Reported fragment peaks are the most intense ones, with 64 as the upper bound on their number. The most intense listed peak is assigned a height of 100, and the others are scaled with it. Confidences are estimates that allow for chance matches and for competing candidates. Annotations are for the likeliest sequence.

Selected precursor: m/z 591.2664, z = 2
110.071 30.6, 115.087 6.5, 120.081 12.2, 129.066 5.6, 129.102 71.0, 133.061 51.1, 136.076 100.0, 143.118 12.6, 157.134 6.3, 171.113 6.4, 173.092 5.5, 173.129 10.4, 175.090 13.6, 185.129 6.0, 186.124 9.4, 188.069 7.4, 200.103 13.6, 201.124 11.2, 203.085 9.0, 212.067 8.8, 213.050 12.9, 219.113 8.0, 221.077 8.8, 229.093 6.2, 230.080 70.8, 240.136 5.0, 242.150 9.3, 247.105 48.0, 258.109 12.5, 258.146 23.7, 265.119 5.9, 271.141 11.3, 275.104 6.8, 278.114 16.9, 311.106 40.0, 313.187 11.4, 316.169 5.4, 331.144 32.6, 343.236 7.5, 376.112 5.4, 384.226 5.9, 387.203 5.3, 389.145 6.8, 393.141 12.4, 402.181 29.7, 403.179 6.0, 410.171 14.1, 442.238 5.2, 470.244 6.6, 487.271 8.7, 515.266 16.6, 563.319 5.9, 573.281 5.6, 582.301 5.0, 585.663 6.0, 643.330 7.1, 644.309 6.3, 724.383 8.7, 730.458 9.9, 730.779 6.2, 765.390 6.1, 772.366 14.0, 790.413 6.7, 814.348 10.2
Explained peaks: 133.061 (y1) | 247.105 (y2) | 410.171 (y3) | 203.085 (b2) | 331.144 (b3) | 402.181 (b4) | 515.266 (b5) | 643.330 (b6) | 772.366 (b7) | 229.093 (y2-18) | 230.080 (y2-17) | 393.141 (y3-17) | 175.090 (a2) | 487.271 (a5) | 157.134 (int(AL-28)) | 185.129 (int(AL)) | 200.103 (int(AQ)) | 242.150 (int(LQ)) | 258.109 (int(QE)) | 271.141 (int(AQA)) | 278.114 (int(YN)) | 313.187 (int(QAL)) | 384.226 (int(AQAL)) | 136.076 (immonium Y)
Proposed sequence: MAQALQEYNN
Certainty: confident, 99%
Modifications: none; Formula: C49H76N14O18S; Calculated mass: 1180.5183 Da; Matched intensity: 55%; Bond coverage: 8 of 9; Species: Homo sapiens; Residues the ladder does not order: M1-A2

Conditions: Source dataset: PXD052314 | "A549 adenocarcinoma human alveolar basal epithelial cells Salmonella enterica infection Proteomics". Species in the dataset: Escherichia coli and Homo sapiens. The sample: strain: A549; material: cells. Proteolytic digestion was not part of the sample preparation. Spectra were recorded on Orbitrap Exploris 480 using HCD fragmentation.